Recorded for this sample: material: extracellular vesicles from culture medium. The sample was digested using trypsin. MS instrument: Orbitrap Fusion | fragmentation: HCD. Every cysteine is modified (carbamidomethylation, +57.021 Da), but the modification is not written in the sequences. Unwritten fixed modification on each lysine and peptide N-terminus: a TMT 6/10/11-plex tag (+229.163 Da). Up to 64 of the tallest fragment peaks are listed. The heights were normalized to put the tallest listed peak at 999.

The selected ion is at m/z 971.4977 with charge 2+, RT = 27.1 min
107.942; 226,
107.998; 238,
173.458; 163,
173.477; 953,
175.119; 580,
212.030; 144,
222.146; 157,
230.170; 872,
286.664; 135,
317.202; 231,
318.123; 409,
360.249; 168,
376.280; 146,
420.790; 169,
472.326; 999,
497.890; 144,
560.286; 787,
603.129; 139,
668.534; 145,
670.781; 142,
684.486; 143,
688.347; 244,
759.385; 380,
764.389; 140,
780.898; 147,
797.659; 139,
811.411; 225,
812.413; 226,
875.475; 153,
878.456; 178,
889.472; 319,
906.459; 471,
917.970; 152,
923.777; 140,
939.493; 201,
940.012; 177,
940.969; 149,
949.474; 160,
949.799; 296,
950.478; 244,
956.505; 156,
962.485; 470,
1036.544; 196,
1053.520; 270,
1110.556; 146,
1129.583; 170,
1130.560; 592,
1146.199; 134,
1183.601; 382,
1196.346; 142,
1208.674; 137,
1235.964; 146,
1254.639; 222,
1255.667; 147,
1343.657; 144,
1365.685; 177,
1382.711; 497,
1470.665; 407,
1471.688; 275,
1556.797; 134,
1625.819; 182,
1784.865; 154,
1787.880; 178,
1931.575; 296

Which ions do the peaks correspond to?
175.119 → y1
472.326 → y4
889.472 → y9
1036.544 → y10
1183.601 → y11
1254.639 → y12
1382.711 → y13
1625.819 → y16
317.202 → b1
560.286 → b4
688.347 → b5
759.385 → b6
906.459 → b7
1053.520 → b8
1110.556 → b9
1470.665 → b13
1365.685 → y13-NH3
360.249 → a2
878.456 → a7
962.485 → p-H2O 2+
230.170 → cleaved tag

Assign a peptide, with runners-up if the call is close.
SAGDQAFFGSGTDAILR
Probability: 99%
Not ruled out: none close

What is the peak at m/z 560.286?
The ion b4 accounts for m/z 560.286: the first 4 residues (SAGD), charge 1+.

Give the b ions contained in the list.
b1, b4, b5, b6, b7, b8, b9 and b13.

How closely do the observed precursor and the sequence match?
The mass error is +0.7 ppm, as the calculated m/z is 971.4970.